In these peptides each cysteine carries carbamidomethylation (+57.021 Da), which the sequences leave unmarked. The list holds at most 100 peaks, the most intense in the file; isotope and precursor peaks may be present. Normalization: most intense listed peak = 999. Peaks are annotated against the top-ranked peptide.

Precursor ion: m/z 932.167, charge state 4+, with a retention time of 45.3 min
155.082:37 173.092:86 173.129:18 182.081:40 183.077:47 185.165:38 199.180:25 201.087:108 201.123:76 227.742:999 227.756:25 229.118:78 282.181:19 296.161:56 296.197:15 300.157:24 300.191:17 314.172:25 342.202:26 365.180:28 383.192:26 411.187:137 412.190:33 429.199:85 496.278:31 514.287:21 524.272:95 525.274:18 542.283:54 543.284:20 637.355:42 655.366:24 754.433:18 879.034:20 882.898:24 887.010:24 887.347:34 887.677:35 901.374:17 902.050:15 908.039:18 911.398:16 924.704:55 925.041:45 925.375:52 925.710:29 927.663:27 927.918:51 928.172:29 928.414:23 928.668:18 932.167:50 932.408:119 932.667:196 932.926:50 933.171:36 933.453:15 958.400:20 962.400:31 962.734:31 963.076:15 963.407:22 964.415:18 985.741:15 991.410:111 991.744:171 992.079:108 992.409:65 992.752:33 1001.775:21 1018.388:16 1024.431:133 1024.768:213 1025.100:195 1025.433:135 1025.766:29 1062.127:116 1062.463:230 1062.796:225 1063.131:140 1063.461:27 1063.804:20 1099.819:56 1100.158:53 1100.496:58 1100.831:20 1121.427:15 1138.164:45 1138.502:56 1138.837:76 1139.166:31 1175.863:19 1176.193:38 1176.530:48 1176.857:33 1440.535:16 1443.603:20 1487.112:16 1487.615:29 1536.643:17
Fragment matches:
- 182.08: y1
- 1018.39: y17^2+
- 887.01: y23^3+
- 924.70: y24^3+
- 962.40: y25^3+
- 991.41: y26^3+
- 1024.43: y27^3+
- 1062.13: y28^3+
- 1099.82: y29^3+
- 1138.16: y30^3+
- 1175.86: y31^3+
- 201.09: b2
- 314.17: b3
- 429.20: b4
- 542.28: b5
- 655.37: b6
- 754.43: b7
- 183.08: b2-H2O
- 296.16: b3-H2O
- 411.19: b4-H2O
- 524.27: b5-H2O
- 637.36: b6-H2O
- 173.09: a2
- 514.29: a5
- 927.66: precursor-H2O^4+
- 927.92: precursor-NH3^4+
- 932.17: precursor^4+
- 173.13: int(SL-CO)
- 201.12: int(SL)
- 229.12: int(LD)
- 282.18: int(IVS-H2O)
- 300.16: int(ALD)
- 300.19: int(IVS)
- 342.20: int(LDI)
- 412.19: b4-H2O M+1
- 525.27: b5-H2O M+1
- 543.28: b5 M+1
- 887.35: y23^3+ M+1
- 887.68: y23^3+ M+2
- 925.04: y24^3+ M+1
- 925.38: y24^3+ M+2
- 925.71: y24^3+ M+3
- 928.17: precursor-NH3^4+ M+1
- 962.73: y25^3+ M+1
- 963.08: y25^3+ M+2
- 963.41: y25^3+ M+3
- 991.74: y26^3+ M+1
- 992.08: y26^3+ M+2
- 992.41: y26^3+ M+3
- 1024.77: y27^3+ M+1
- 1025.10: y27^3+ M+2
- 1025.43: y27^3+ M+3
- 1062.46: y28^3+ M+1
- 1062.80: y28^3+ M+2
- 1063.13: y28^3+ M+3
- 1100.16: y29^3+ M+1
- 1100.50: y29^3+ M+2
- 1100.83: y29^3+ M+3
- 1138.50: y30^3+ M+1
- 1138.84: y30^3+ M+2
- 1139.17: y30^3+ M+3
- 1176.19: y31^3+ M+1
- 1176.53: y31^3+ M+2
- 1176.86: y31^3+ M+3
Assignment: EALDIIVSLLDEHGQGGNYYEDAHSCHSFQSAY
P(correct): 90%
Modified residues: only the fixed ones; Formula: C162H233N43O57S; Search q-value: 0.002; Peptide ends: one end was not made by the enzyme; Order not fixed by the main ion series: E1-A2, D11-G16, G17-A32

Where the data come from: The peptides result from digestion with trypsin. For these spectra the fragmentation method was HCD.